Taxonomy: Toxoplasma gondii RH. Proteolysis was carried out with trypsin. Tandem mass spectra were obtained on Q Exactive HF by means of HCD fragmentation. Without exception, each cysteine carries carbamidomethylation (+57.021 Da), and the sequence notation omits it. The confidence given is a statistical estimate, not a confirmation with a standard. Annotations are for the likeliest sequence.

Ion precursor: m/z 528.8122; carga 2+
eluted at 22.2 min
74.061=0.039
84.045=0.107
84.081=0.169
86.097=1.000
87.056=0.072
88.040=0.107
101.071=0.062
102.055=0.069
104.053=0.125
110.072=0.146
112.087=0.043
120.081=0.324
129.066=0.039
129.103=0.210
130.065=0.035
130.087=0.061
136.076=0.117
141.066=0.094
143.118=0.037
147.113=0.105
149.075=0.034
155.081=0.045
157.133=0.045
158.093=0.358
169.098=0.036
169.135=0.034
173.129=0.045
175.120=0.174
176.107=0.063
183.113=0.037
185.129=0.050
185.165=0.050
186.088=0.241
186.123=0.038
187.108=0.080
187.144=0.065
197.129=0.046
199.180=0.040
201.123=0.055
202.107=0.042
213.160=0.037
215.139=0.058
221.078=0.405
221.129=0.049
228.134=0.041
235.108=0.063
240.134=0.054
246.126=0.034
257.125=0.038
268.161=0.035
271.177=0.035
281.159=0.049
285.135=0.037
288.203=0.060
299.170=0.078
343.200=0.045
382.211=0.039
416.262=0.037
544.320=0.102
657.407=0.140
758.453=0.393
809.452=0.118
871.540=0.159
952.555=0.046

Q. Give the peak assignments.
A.
y1 +R: 175.12
y2 +L: 288.20
y3 +Q: 416.26
y4 +Q: 544.32
y5 +L: 657.41
y6 +T: 758.45
y7 +L: 871.54
b2 +NA: 186.09
b3 +L: 299.17
b3-H2O: 281.16
b4-H2O: 382.21
a1: 87.06
a2: 158.09
a3: 271.18
internal AL-CO: 157.13
internal AL: 185.13
internal LT-CO: 187.14
internal LT-H2O: 197.13
internal LT: 215.14
internal QQ: 257.13
internal TLQ: 343.20
imm. T: 74.06
imm. Q-NH3: 84.05
imm. L/I: 86.10
imm. Q: 101.07
imm. R-NH3: 112.09

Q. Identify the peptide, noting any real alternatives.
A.
* NALTLQQLR, probability 0.99

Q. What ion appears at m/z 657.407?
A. The signal at m/z 657.407 corresponds to y5, namely the last 5 residues (LQQLR), charge 1+.

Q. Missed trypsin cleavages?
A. None present.

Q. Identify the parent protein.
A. High molecularmass nuclear antigen, putative (BN1205_025250, B9Q5E6), residues 754 to 762.